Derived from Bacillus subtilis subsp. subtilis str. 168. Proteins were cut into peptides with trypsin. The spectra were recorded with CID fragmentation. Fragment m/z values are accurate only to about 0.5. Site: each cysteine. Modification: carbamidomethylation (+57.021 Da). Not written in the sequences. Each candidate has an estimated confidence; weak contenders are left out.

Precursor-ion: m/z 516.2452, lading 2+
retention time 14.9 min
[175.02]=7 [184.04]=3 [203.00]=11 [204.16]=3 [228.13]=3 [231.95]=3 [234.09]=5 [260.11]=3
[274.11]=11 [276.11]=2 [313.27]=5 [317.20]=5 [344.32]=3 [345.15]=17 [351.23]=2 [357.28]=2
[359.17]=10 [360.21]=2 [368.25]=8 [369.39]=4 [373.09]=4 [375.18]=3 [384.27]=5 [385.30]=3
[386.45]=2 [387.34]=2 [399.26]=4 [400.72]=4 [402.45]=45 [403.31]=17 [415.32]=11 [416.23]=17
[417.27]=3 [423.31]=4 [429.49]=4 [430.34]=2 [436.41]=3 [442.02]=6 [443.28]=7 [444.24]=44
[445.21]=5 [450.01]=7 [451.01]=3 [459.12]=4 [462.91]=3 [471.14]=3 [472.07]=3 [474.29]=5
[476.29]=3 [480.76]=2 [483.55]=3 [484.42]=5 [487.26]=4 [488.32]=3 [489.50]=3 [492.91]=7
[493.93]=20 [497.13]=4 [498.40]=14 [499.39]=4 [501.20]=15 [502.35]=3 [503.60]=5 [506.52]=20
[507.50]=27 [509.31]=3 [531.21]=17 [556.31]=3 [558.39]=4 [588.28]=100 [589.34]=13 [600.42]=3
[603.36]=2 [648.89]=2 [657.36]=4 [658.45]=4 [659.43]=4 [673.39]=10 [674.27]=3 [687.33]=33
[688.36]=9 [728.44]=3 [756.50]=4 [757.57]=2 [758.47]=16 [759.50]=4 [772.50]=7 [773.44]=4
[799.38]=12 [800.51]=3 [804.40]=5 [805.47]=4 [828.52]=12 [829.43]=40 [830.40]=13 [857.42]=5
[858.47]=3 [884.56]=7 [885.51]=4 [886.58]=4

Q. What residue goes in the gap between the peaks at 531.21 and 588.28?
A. The gap equals 57.07 and corresponds to glycine (G), which has a residue mass of 57.02.

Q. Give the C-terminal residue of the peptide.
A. Lysine, written K.

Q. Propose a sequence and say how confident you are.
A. AMAAVGGDPDK (confident, 99%)

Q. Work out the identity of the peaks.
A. {"y6": 588.28, "b5": 444.24, "y9": 829.43, "y7": 687.33, "prec-H2O++": 507.50, "y5": 531.21, "a5": 416.23, "b4": 345.15, "y8": 758.47, "b6": 501.20, "y6 isotope": 589.34, "y9 isotope": 830.40, "b2": 203.00, "b3": 274.11, "y9++": 415.32, "y3": 359.17, "b8": 673.39, "y7 isotope": 688.36, "b5 isotope": 445.21, "a4": 317.20, "y4": 474.29, "y8 isotope": 759.50, "b8 isotope": 674.27, "b6 isotope": 502.35, "y3 isotope": 360.21}

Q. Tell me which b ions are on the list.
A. b2, b3, b4, b5, b6 and b8.

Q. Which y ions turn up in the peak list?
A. y3, y4, y5, y6, y7, y8 and y9.